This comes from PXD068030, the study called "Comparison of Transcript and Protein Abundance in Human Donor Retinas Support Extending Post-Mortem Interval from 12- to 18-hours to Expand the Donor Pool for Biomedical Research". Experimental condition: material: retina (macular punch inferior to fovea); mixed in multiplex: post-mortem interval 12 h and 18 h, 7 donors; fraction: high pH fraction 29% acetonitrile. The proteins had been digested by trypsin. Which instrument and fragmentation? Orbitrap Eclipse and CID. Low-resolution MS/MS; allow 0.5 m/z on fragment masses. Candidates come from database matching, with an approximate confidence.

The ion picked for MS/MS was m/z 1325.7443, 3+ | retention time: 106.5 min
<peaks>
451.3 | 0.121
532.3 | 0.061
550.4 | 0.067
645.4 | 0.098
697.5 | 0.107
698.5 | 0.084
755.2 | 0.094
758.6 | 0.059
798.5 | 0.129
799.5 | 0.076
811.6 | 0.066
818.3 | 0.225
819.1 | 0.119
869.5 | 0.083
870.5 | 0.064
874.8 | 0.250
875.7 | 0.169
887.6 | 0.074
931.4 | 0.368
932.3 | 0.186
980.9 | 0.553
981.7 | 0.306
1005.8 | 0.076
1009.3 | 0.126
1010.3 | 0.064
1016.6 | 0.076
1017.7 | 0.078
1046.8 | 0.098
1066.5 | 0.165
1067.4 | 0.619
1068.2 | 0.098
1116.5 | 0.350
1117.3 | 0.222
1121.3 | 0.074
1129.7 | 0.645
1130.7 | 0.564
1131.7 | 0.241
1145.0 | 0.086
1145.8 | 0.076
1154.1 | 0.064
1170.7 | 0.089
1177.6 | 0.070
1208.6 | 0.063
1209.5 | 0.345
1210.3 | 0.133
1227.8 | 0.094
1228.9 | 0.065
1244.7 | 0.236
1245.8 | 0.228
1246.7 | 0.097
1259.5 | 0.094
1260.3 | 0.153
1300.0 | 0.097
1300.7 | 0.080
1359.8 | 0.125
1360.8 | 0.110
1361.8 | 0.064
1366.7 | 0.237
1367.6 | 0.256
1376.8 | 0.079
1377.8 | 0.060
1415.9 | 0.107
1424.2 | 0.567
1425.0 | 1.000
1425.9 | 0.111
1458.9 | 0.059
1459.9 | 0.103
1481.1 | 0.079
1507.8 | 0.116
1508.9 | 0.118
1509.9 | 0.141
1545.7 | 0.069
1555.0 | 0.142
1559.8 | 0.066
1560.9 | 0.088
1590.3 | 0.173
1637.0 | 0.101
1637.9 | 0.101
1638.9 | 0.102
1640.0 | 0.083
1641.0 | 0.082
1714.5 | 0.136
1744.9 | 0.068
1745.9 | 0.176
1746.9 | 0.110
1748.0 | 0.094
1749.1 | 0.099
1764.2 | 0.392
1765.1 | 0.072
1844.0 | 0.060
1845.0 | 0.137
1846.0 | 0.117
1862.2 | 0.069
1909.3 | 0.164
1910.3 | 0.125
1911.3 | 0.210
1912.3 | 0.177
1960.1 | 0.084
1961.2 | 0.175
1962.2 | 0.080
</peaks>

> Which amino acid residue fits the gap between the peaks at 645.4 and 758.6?
gap=113.2; residue=leucine or isoleucine (L/I); residue mass=113.1

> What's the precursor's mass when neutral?
Multiplying (m/z − 1.00728) by 3 gives a neutral mass of 3974.211 Da.

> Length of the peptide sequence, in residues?
It contains 28 residues.

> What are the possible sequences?
[+304.2071]-NIILEEGK[+304.2071]EILVGDVGQTVDDPYATFVK[+304.2071]
Chance of being right: 99%
Other candidates: none

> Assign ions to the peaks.
451.3  y1
532.3  b2
550.4  y2
645.4  b3
697.5  y3
758.6  b4
798.5  y4
799.5  y4 13C
818.3  b9^2
869.5  y5
874.8  b10^2
887.6  b5
931.4  b11^2
980.9  b12^2
1009.3  b13^2
1016.6  b6
1066.5  b14^2
1116.5  b15^2
1129.7  y7
1130.7  y7 13C
1145.0  b16^2
1208.6  b17^2
1244.7  y8
1245.8  y8 13C
1259.5  b18^2
1300.0  b19-18^2
1359.8  y9
1360.8  y9 13C
1366.7  b20^2
1424.2  b21^2
1458.9  y10
1559.8  y11
1744.9  y13
1844.0  y14
1960.1  b12

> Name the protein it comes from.
Cofilin-1 (CFL1, P23528), residues 46 to 73.

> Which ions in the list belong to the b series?
b2, b3, b4, b5, b6, b9, b10, b11, b12, b13, b14, b15, b16, b17, b18, b20 and b21.

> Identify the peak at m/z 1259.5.
It is b18^2 at m/z 1259.5: the first 18 residues (NIILEEGKEILVGDVGQT), charge 2+.

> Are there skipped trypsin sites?
Yes, 1; the enzyme did not cut after K8.